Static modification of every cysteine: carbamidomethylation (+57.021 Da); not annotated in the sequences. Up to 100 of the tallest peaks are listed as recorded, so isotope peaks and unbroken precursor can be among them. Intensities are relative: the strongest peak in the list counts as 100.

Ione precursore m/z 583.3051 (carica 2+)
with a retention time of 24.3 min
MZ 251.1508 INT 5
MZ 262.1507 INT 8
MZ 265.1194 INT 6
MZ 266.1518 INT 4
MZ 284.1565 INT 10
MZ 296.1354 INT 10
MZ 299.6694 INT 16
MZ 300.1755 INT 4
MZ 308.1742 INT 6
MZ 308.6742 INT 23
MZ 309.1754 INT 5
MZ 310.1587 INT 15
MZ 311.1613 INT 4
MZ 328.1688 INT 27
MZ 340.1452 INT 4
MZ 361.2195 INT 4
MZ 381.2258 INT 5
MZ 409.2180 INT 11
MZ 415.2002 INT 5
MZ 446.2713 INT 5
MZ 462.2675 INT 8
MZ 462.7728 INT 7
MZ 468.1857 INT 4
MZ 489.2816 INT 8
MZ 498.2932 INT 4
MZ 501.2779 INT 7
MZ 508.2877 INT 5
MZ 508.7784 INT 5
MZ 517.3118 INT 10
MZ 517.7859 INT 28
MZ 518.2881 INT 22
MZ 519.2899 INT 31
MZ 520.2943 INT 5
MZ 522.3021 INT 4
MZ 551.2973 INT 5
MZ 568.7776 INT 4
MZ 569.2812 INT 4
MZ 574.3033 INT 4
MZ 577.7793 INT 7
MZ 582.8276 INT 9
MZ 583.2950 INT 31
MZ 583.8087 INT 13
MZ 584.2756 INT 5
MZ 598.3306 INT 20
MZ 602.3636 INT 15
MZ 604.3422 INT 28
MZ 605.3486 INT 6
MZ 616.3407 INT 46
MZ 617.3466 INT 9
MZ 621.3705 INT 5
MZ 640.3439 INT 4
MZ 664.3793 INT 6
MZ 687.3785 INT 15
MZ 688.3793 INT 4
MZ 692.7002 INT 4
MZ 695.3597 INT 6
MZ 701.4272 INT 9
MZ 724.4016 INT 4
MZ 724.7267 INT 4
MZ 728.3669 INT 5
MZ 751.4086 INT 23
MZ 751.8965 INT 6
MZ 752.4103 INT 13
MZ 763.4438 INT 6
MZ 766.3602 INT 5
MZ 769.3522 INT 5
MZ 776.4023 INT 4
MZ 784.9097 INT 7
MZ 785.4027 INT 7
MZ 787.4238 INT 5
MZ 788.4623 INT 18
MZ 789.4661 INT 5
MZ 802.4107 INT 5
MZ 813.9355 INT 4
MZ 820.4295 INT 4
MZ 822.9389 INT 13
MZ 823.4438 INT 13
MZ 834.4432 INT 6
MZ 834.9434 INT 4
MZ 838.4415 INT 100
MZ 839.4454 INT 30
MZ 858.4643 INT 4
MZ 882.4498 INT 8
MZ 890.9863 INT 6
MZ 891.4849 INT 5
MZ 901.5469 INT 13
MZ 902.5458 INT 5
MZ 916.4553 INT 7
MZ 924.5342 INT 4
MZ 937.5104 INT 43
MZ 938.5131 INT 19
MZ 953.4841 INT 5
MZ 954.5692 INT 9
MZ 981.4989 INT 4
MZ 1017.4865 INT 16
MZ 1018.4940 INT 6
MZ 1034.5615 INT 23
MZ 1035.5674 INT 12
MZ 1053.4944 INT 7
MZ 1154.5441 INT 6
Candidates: {"MPVSFSAALSR": "99%"}
Elemental formula: C51H84N14O15S | Precursor mass error: -0.4 ppm | Matched intensity: 41% | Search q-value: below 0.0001 | Organism: Myxococcus xanthus | Measured neutral mass: 1164.596 Da | Order not fixed by the main ion series: A8-L9, S10-R11
Labelled peaks: y_2 262.15 | y_4 446.27 | y_5 517.31 | y_6 604.34 | y_7 751.41 | y_8 838.44 | y_9 937.51 | y_10 1034.56 | y_10^2 517.79 | b_3 328.17 | b_4 415.20 | y_8-H2O 820.43 | y_10-H2O^2 508.78 | b_3-H2O 310.16 | a_3 300.18 | precursor-H2O^2 574.30 | b_3-H2O+i 311.16 | y_10^2+i 518.29 | y_6+i 605.35 | y_7+i 752.41 | y_8+i 839.45 | y_9+i 938.51 | y_10+i 1035.57
Probable co-eluting peptide: AALTGHLVLSTLHTNDAPGTVSR [z=4] - y_3 361.22 | y_4 462.27 | y_5 519.29 | b_6 551.30 | y_6 616.34 | b_7 664.38 | y_7 687.38 | b_8 763.44 | y_8 802.41

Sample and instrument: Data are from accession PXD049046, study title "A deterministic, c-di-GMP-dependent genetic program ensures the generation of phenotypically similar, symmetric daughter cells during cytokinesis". The sample was taken from Myxococcus xanthus. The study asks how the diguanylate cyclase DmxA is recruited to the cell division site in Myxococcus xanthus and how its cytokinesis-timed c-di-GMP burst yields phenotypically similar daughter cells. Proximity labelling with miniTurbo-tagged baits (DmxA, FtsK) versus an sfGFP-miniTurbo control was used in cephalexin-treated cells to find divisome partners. The protease here was trypsin. The measurements used Orbitrap Exploris 480 as the mass spectrometer and HCD for fragmentation.